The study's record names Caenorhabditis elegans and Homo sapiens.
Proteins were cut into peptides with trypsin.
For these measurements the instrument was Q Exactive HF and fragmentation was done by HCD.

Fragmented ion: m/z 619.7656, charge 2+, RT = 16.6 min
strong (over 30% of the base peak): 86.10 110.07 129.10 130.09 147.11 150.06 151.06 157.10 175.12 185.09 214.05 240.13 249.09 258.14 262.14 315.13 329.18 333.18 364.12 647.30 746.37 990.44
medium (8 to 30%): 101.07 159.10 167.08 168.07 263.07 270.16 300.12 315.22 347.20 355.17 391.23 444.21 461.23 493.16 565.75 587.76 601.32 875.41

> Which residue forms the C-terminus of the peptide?
Lysine, i.e. K.

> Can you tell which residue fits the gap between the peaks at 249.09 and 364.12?
It works out to 115.03, which fits aspartate (D) (residue mass 115.03).

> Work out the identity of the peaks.
y1 at 147.11; y2 at 262.14; y3 at 333.18; y4 at 461.23; y6 at 647.30; y7 at 746.37; y8 at 875.41; y9 at 990.44; b2 at 249.09; b3 at 364.12; b4 at 493.16; y1-H2O at 129.10; y1-NH3 at 130.09; y4-NH3 at 444.21; b2-CH4SO at 185.09; b3-CH4SO at 300.12; p-CH4SO++ at 587.76; int. VG at 157.10; int. M(ox)D at 263.07; int. GEQ at 315.13; Q immonium at 101.07

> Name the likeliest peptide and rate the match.
TM(ox)DEVGEQADK - firm, 99%